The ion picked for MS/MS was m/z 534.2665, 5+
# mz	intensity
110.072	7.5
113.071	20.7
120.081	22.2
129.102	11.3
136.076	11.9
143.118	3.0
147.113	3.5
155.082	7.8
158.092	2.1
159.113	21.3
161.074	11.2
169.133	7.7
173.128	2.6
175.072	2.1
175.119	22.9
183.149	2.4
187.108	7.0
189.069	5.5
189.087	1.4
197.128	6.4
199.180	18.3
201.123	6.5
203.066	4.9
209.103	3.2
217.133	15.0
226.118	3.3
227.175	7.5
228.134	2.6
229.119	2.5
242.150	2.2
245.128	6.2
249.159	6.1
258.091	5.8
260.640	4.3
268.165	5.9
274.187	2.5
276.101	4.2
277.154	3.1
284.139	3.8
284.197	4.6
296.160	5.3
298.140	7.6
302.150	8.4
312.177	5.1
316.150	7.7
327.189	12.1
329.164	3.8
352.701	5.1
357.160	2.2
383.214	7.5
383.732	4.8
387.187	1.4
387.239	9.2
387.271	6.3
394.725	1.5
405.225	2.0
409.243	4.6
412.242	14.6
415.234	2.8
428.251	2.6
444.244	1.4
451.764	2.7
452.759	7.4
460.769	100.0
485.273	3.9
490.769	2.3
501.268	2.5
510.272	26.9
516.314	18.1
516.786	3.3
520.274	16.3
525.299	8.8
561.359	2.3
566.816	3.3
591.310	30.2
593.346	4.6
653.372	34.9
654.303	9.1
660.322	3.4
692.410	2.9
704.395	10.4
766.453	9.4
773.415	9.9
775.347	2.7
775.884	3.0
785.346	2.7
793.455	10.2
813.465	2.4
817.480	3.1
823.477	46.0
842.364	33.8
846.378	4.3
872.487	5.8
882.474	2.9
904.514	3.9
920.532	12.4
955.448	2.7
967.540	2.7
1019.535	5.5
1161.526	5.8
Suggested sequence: GMSVSDLADKLSTDDLN[+0.9840]SLIAHAHR
Probability correct: 99%
Next best: -
Modifications: deamidation on N17
Molecular formula: C111H183N33O41S
Theoretical neutral mass: 2666.2970 Da
Precursor mass error: -0.3 ppm
Intensity explained: 26%
Bond coverage: 13 of 24
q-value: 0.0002
From protein: MICOS complex subunit MIC60 (IMMT, Q16891)
Peaks accounted for: Imm-H = 110.072; y1-NH3 = 158.092; a2 = 161.074; y1 = 175.119; b2 = 189.069; b3-H2O = 258.091; y4^2 = 260.640; b3 = 276.101; y5^2 = 296.160; int SDL-H2O = 298.140; y2 = 312.177; int SDL = 316.150; y6^2 = 352.701; b4-H2O = 357.160; y3 = 383.214; int SDLA = 387.187; y7^2 = 409.243; int LADK = 428.251; y8-NH3^2 = 444.244; y8^2 = 452.759; y9-H2O^2 = 501.268; y9^2 = 510.272; y4 = 520.274; y10^2 = 566.816; y5 = 591.310; y6 = 704.395; y14^2 = 775.884; y7 = 817.480; y8 = 904.514; y9 = 1019.535

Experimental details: Recorded for this sample: material: SDS-PAGE gel band of immunoprecipitate; treatment: immunoprecipitation with monoclonal antibody; extract: antibody pull-down, in-gel digest. Protease used: trypsin. Fragmentation used: HCD.